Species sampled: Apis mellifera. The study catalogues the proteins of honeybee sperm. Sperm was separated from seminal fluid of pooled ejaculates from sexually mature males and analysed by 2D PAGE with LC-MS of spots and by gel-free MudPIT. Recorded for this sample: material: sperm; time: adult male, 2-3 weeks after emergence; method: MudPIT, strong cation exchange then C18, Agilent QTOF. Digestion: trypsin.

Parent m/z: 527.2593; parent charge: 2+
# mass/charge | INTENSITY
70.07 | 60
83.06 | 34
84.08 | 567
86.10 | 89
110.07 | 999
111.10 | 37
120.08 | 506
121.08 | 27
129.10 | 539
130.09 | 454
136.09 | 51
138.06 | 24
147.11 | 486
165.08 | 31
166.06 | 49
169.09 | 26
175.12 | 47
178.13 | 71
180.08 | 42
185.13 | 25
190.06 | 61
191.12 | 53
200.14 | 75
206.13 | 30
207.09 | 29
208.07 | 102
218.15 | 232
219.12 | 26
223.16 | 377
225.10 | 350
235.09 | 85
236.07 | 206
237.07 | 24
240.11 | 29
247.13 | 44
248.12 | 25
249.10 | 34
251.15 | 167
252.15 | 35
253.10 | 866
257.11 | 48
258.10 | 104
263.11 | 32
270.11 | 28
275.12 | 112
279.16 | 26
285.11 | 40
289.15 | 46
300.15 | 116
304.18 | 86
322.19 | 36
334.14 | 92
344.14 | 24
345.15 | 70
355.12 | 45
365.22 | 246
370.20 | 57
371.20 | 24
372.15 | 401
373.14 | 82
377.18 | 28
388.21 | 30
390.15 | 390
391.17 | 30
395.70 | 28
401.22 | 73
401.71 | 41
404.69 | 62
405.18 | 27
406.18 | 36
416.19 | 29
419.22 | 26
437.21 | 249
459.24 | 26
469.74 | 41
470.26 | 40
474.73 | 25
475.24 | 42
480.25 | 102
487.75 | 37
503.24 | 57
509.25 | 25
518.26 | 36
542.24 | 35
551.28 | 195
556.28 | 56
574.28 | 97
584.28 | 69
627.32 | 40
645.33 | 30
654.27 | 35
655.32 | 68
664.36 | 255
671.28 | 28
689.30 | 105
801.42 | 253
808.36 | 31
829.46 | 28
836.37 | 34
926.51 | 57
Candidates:
1) DHHIADFAK	near certain, 99%
PTMs: none
Formula: C47H68N14O14
Monoisotopic mass: 1052.5039 Da
Intensity explained: 77%
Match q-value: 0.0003
Source protein: Pyruvate dehydrogenase E1 component subunit beta (LOC412522, A0A7M7RBA3)
Residues: 343-351
Taxon: Apis mellifera
Measured neutral mass: 1052.504 Da
Order not shown by the fragments: none
Interpreted peaks: imm. K-NH3 (84.08); imm. L/I (86.10); imm. H (110.07); imm. F (120.08); y1-H2O (129.10); y1-NH3 (130.09); y1 (147.11); internal-IA (185.13); y2-H2O (200.14); y2 (218.15); internal-HI-CO (223.16); a2 (225.10); internal-HH-CO (247.13); internal-HI (251.15); b2 (253.10); internal-HH (275.12); internal-IAD (300.15); internal-HIA (322.19); internal-ADF (334.14); b6++ (345.15); y3 (365.22); b3-H2O (372.15); b3-H2O iso1 (373.14); internal-HHI (388.21); b3 (390.15); y7++ (401.22); internal-ADFA (405.18); internal-HIAD (437.21); internal-HHIA (459.24); y8++ (469.74); a4 (475.24); y4 (480.25); b4 (503.24); parent-H2O++ (518.26); y5 (551.28); b5 (574.28); y6 (664.36); b6-H2O (671.28); b6 (689.30); y7 (801.42); b7 (836.37)